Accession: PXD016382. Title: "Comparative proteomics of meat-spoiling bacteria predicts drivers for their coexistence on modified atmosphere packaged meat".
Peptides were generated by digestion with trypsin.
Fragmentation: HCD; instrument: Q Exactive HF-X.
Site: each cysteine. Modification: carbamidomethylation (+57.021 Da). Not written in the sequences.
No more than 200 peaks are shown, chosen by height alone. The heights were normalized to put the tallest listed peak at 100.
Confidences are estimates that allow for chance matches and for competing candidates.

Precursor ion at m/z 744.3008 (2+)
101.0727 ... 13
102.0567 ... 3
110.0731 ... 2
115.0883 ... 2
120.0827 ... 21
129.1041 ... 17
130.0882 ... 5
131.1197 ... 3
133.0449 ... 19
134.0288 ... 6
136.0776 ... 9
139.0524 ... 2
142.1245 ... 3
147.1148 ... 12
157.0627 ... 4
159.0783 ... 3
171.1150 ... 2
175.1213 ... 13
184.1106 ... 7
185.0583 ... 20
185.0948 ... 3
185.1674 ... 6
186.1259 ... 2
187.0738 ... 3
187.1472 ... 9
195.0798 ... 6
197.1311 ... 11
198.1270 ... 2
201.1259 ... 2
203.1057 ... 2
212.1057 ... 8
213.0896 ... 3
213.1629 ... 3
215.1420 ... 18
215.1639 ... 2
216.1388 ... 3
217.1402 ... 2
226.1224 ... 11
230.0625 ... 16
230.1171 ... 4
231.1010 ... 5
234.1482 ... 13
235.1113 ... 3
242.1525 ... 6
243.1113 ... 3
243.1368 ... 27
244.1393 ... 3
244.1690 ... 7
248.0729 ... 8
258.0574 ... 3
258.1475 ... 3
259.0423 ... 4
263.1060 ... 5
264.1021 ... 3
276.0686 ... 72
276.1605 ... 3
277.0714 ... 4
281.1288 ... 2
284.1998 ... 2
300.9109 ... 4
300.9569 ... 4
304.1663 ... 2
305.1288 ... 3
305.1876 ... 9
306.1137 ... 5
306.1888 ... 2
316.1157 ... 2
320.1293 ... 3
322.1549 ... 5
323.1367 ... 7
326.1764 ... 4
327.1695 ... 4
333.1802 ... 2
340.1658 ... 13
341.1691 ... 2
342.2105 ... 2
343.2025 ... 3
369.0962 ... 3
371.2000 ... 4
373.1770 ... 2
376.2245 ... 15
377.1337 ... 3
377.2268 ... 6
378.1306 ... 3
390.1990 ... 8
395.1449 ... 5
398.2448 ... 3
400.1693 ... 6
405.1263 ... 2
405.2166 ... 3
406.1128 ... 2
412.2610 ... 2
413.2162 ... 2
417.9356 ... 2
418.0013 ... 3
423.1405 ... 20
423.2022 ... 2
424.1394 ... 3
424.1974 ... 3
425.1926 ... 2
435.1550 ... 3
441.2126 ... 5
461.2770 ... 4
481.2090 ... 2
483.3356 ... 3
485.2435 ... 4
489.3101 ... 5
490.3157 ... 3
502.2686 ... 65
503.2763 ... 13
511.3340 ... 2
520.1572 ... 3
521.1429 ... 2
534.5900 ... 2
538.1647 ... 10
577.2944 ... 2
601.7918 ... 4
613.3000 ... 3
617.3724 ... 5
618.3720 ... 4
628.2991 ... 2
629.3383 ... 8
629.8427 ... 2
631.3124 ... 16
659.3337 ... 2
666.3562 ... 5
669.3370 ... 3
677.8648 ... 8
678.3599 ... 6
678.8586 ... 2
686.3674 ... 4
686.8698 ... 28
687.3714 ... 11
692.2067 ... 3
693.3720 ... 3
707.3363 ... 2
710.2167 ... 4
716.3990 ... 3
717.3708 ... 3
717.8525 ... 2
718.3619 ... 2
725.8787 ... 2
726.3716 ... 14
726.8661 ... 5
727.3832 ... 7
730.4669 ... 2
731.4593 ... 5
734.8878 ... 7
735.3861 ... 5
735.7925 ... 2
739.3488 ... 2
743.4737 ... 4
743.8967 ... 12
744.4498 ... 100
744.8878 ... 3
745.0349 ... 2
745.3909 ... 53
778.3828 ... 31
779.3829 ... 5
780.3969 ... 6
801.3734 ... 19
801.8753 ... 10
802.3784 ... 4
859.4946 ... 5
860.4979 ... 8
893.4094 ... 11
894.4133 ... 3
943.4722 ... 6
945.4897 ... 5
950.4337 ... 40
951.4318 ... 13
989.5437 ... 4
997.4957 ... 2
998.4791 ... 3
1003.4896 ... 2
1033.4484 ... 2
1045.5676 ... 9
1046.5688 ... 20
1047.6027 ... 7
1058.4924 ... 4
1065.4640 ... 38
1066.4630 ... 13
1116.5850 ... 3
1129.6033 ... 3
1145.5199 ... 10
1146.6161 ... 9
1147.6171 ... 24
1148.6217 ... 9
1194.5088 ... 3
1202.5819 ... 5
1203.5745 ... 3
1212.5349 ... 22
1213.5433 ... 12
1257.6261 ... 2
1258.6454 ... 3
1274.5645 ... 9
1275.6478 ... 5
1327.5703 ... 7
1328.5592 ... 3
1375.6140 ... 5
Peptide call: CDFDGDFEPTER 99%
Elemental formula: C62H86N16O25S
Theoretical neutral mass: 1486.5671 Da
Precursor mass error: +13.4 ppm
Matched intensity: 32%
Bond coverage: 11 of 11
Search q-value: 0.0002
Protein match: Anaerobic ribonucleoside-triphosphate reductase (nrdD, A0AAW9K2U6)
Residues whose order the peaks leave open: none
Fragment assignments:
ion	m/z
E immonium	102.0567
F immonium	120.0827
a1	133.0449
y1	175.1213
a2	248.0729
b2-H2O	258.0574
b2	276.0686
b2 M+1	277.0714
y2	304.1663
internal-FDG	320.1293
a3	395.1449
b3-H2O	405.1263
y3	405.2166
b3	423.1405
internal-DFDG	435.1550
y4-NH3	485.2435
y4	502.2686
y4 M+1	503.2763
b4-H2O	520.1572
b4	538.1647
y5-H2O	613.3000
y5	631.3124
b6-H2O	692.2067
b6	710.2167
p-NH3 2+	735.7925
y6	778.3828
y6 M+1	779.3829
y7	893.4094
y7 M+1	894.4133
y8	950.4337
y8 M+1	951.4318
y9	1065.4640
y9 M+1	1066.4630
y10	1212.5349
y10 M+1	1213.5433
y11	1327.5703
Probable co-eluting peptide: ITESDYNYINEK (2+, m/z 744.86): y1 147.1148, b2 215.1420, y2 276.1605, y5 666.3562, y6 780.3969, y8 1058.4924, y9 1145.5199, y10 1274.5645, y11 1375.6140